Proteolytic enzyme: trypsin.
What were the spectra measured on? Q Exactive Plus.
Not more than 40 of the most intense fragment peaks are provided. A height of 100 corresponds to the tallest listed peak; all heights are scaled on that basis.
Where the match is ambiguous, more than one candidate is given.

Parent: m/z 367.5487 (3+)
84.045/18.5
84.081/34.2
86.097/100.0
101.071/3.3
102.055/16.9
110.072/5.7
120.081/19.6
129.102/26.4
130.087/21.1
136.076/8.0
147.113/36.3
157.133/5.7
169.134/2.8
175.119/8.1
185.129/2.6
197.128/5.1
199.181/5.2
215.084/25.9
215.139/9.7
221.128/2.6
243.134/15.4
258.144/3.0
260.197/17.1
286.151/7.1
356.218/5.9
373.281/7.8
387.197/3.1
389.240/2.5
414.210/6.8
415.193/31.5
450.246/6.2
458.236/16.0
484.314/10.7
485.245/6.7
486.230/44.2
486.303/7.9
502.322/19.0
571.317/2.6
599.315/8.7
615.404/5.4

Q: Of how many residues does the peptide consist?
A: 9 amino acid residues.

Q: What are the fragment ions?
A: y1 +K (147.11); y2 +I (260.20); y3 +L (373.28); y4 +E (502.32); y5 +L (615.40); b2 +RQ(+0.98) (286.15); b3 +E (415.19); b4 +A (486.23); b5 +L (599.32); y1-H2O (129.10); y1-NH3 (130.09); y4-H2O (484.31); a3 (387.20); a4 (458.24); a5 (571.32); internal AL-CO (157.13); internal AL (185.13); internal LE-CO (215.14); internal LE (243.13); internal LEL (356.22); immonium E-H2O (84.05); immonium K-NH3 (84.08); immonium L/I (86.10); immonium E (102.06)

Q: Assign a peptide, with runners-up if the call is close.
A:
  RQ(+0.98)EALELIK 0.99

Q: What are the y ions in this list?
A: y1, y2, y3, y4 and y5.